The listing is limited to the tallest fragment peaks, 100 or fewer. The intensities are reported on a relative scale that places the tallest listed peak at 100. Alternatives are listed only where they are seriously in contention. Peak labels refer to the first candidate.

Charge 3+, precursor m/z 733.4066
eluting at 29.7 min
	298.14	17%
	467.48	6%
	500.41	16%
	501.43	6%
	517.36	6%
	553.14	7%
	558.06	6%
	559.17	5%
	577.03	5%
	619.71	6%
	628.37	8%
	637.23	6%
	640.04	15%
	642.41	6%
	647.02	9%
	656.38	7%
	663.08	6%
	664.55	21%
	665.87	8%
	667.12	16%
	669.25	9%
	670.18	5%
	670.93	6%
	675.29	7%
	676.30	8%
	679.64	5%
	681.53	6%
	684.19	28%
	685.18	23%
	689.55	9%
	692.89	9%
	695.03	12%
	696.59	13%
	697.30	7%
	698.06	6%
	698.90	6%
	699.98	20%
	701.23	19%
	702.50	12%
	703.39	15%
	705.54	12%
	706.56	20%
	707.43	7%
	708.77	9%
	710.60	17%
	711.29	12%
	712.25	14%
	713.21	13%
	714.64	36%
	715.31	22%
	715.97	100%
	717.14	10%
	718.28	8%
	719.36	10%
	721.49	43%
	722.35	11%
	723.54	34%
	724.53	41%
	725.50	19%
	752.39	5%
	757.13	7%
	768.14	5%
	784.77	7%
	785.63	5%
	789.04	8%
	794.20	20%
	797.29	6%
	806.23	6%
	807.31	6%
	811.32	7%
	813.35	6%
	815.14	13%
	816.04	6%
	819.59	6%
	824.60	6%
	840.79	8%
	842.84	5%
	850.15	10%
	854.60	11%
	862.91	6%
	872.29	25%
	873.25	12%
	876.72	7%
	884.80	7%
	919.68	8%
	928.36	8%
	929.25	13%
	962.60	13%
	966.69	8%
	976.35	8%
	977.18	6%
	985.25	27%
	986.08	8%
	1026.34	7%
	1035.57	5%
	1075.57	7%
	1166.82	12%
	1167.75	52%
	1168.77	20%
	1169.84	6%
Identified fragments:
500.41	y4
501.43	y4 isotope
699.98	y20 3+
706.56	b7-H2O
724.53	b7
725.50	b7 isotope
815.14	y16 2+
850.15	b17 2+
854.60	y8-H2O
872.29	y17 2+
962.60	b19 2+
985.25	y19 2+
Leading candidate: TKLLNGPDVETGTSTAIPQKK
Match confidence: 0.99
Modifications: none; Calculated monoisotopic mass: 2197.1954 Da; Source protein: Putative divalent cation/proton antiporter TMEM165 (Tmem165, Q4V899); Protein positions: 207-227; Organism: Rattus norvegicus

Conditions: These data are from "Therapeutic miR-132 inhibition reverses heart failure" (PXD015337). Sample: Rattus norvegicus. Membrane protein extraction (Mem-PER kit), urea/thiourea denaturation, DTT/iodoacetamide, acetone precipitation, trypsin digestion, C18 cleanup; nanoLC 2 h gradient, Orbitrap Fusion Lumos, CID MS2 in ion trap; each sample injected twice. Recorded for this sample: material: neonatal rat cardiomyocytes, membrane protein fraction. Cleavage enzyme: trypsin. MS/MS acquired on Orbitrap Fusion Lumos. Low-resolution MS/MS; allow 0.5 m/z on fragment masses.